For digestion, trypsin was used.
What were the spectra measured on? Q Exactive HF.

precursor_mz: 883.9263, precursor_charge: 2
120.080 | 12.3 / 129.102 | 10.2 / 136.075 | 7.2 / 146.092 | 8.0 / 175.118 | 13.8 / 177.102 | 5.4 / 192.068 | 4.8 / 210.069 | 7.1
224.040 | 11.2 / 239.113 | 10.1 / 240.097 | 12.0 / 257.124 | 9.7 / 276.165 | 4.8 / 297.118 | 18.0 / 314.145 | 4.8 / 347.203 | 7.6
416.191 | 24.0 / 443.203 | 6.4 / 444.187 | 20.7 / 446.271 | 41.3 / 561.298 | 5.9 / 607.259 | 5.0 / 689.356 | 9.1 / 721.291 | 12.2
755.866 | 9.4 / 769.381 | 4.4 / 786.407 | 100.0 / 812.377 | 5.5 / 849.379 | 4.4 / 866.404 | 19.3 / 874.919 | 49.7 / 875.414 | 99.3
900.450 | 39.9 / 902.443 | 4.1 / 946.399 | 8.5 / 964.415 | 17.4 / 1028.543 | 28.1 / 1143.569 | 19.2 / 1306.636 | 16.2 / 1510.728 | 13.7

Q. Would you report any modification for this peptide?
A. No modification to report.

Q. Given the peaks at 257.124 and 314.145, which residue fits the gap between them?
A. Subtraction gives 57.021, which matches the residue mass of glycine (G) (57.021).

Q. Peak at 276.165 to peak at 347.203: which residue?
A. A difference of 71.038 is observed; it matches alanine (A), residue mass 71.037.

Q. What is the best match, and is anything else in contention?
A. QQGFYDKNPGADVATR (prob. 0.99)

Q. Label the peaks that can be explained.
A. y1 +R (175.118), y2 +T (276.165), y3 +A (347.203), y4 +V (446.271), y5 +D (561.298), y7 +GA (689.356), y8 +P (786.407), y9 +N (900.450), y10 +K (1028.543), y11 +D (1143.569), y12 +Y (1306.636), y14 +GF (1510.728), y14²⁺ (755.866), b2 +QQ (257.124), b3 +G (314.145), y8-NH3 (769.381), b2-H2O (239.113), b2-NH3 (240.097), b3-NH3 (297.118), b4-H2O (443.203), b4-NH3 (444.187), b6-H2O (721.291), b7-H2O (849.379), b8-NH3 (964.415), parent-H2O²⁺ (874.919), parent-NH3²⁺ (875.414), immonium F (120.080), immonium Y (136.075)

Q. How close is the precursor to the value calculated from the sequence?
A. theoretical_mz=883.9265; error=-0.2 ppm.